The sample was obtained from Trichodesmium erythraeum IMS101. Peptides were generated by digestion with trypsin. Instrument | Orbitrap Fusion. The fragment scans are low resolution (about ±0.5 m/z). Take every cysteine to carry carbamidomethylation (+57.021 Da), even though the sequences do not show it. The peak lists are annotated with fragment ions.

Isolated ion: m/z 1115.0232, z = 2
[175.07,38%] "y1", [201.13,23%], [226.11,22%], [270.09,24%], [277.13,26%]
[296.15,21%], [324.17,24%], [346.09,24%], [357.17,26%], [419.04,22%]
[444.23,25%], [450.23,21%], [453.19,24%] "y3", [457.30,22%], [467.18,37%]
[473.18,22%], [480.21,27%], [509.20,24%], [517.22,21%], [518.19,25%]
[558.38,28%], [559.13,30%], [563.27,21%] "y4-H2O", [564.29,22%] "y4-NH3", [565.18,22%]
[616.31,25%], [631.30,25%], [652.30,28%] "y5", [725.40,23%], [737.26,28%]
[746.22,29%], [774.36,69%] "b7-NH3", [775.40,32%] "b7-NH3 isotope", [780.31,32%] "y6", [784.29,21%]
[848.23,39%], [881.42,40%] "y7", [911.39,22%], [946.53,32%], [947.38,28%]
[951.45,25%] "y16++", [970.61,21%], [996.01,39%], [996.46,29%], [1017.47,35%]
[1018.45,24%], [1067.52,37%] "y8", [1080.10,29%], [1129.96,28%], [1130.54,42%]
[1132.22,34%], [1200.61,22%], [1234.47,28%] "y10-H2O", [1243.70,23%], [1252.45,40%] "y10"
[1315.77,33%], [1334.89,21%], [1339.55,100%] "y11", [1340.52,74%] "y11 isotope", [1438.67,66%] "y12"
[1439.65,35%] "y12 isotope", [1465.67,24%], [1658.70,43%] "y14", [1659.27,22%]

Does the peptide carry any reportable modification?
No, none to report.

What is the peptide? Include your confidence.
VDIQDGYVSNAWTQAQMFR (99%)

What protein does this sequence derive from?
Hydrogen:quinone oxidoreductase (Tery_3368, Q10Z54), residues 25 to 43.

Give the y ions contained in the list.
y1, y3, y5, y6, y7, y8, y10, y11, y12, y14 and y16.